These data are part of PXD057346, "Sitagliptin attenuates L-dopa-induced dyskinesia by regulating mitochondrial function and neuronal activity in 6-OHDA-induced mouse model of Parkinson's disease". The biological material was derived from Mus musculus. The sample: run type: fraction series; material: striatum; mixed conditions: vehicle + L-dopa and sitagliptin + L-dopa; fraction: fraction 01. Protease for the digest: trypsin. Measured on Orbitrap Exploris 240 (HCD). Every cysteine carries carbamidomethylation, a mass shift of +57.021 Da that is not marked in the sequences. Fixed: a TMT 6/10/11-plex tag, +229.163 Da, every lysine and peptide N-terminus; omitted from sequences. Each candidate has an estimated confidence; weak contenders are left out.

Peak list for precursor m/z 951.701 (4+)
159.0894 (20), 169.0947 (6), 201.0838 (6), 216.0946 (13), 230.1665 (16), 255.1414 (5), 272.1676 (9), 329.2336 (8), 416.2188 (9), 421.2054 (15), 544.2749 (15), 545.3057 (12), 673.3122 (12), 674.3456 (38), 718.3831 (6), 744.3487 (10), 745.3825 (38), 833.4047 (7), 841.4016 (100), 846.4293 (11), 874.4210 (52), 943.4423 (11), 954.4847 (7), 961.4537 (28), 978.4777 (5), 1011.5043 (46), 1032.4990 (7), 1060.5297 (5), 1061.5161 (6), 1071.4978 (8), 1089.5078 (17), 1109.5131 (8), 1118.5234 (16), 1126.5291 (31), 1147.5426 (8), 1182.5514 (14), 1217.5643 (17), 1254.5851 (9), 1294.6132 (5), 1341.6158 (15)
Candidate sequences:
1. VSEEAESQQWDTSKGDQVSQN[+0.9840]GLPAEQGSPR | very strong
Modified residues: deamidation on N21 | Molecular formula: C153[13C]8H253N43[15N]2O61 | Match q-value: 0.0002 | Protein's organism: Mus musculus
Fragment assignments: imm W (159.0894), internal-PA (169.0947), internal-EA (201.0838), internal-SQ (216.0946), tag ion (230.1665), y2-NH3 (255.1414), y2 (272.1676), b1 (329.2336), y4 (416.2188), y8++ (421.2054), y5 (544.2749), b3 (545.3057), y6 (673.3122), b4 (674.3456), y7 (744.3487), b5 (745.3825), y8 (841.4016), a6 (846.4293), b6 (874.4210), b7-H2O (943.4423), y9 (954.4847), b7 (961.4537), y10 (1011.5043), b14++ (1032.4990), a8 (1061.5161), b8-H2O (1071.4978), b8 (1089.5078), y11-NH3 (1109.5131), b16++ (1118.5234), y11 (1126.5291), b17++ (1182.5514), b9 (1217.5643), y12 (1254.5851), y13 (1341.6158)